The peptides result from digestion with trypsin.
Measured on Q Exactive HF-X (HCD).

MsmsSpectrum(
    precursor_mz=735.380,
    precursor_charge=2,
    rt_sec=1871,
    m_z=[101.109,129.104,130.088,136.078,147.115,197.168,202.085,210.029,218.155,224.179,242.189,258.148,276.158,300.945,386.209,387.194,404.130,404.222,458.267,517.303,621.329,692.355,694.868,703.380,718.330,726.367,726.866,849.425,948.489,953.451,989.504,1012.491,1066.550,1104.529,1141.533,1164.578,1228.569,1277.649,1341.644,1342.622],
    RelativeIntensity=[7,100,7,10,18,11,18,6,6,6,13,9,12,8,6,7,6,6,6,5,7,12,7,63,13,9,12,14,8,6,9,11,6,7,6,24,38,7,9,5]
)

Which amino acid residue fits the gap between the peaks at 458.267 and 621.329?
Gap 163.062: tyrosine (Y), residue mass 163.063.

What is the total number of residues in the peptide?
Residue count: 12.

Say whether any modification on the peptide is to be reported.
Yes, specifically oxidation on M7.

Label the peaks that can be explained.
ion	m/z
a1	101.109
y1-H2O	129.104
y1-NH3	130.088
imm. Y	136.078
y1	147.115
b2-H2O	224.179
b2	242.189
y2-H2O	258.148
y2	276.158
y3-H2O	386.209
y3-NH3	387.194
y3	404.222
b4	458.267
y4	517.303
b5	621.329
prec-CH4SO++	703.380
prec-H2O++	726.367
prec-NH3++	726.866
y7	849.425
y8-CH4SO	948.489
b8	953.451
y8	1012.491
y9	1141.533
y10	1228.569
y11-CH4SO	1277.649
y11	1341.644

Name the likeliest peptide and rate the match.
KISEYGM[Oxidation]QLQEK
Reliability: 0.99